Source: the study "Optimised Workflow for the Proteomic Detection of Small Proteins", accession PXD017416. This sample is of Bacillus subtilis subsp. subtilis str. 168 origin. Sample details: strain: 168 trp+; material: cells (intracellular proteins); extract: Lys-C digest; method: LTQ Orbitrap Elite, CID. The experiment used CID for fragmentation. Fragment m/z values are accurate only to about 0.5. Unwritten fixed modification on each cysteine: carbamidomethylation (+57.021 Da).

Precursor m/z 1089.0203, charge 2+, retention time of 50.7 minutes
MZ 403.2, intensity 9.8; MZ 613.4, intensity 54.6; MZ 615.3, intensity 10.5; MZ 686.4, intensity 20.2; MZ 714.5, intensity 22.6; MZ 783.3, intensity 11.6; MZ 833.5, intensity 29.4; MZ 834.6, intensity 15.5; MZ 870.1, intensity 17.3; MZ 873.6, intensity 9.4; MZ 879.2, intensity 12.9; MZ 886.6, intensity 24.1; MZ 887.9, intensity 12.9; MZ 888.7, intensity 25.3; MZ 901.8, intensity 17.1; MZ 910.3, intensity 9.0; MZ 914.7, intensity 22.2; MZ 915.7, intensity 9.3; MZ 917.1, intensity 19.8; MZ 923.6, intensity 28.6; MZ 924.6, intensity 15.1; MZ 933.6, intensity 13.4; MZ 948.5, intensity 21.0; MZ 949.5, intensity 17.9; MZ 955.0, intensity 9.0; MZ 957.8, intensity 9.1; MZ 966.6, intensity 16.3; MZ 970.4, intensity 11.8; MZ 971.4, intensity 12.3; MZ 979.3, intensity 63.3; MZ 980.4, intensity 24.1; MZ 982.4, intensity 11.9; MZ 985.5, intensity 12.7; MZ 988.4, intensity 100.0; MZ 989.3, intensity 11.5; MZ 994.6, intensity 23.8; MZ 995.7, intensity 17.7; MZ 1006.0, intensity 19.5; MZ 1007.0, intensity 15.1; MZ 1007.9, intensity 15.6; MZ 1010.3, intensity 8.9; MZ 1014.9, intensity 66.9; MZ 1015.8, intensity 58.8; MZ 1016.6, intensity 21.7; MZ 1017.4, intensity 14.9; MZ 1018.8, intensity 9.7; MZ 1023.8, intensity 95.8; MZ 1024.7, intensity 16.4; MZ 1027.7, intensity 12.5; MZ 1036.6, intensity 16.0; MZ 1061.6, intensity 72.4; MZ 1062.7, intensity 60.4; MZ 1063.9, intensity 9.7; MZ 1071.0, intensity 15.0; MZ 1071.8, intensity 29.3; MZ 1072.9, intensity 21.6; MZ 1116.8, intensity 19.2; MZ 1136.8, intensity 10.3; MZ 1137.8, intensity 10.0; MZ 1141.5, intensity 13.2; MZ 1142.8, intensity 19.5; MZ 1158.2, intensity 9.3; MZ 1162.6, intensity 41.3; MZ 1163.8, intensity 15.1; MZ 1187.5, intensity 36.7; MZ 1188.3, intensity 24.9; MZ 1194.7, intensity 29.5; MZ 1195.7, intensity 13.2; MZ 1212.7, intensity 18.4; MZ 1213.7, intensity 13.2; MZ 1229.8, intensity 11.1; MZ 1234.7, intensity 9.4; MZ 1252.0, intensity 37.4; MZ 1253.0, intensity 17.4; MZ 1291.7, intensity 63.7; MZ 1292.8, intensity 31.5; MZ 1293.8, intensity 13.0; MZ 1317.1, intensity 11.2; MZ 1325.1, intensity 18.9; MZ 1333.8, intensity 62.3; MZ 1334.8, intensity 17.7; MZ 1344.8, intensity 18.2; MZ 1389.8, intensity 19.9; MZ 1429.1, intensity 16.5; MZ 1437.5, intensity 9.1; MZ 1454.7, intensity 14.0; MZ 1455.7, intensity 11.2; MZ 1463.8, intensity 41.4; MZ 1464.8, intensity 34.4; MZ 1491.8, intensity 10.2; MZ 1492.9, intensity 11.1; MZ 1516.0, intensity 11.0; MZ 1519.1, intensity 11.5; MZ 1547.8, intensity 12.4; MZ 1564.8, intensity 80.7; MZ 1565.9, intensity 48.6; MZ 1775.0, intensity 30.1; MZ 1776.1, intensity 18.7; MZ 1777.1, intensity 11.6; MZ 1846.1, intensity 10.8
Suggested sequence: NTENRAFDLTEGDTPIAEAL - very strong, 99%
Chemical formula: C92H145N25O36; Monoisotopic mass: 2176.0284 Da; Intensity explained: 45%; Species: Bacillus subtilis; Measured neutral mass: 2176.026 Da; Peptide ends: one end was not made by the enzyme
Annotated peaks: y6 at 613.4, y7 at 714.5, y9 at 886.6, y11 at 1116.8, y12 at 1229.8, y13 at 1344.8, y14 at 1491.8, y17^2 at 917.1, b5 at 615.3, b6 at 686.4, b7 at 833.5, b8 at 948.5, b9 at 1061.6, b10 at 1162.6, b11 at 1291.7, b13 at 1463.8, b14 at 1564.8, b16 at 1775.0, b17 at 1846.1, b18^2 at 988.4, b19^2 at 1023.8, b14-17 at 1547.8, b7+i at 834.6, b9+i at 1062.7, b10+i at 1163.8, b11+i at 1292.8, b13+i at 1464.8, y14+i at 1492.9, b14+i at 1565.9, b16+i at 1776.1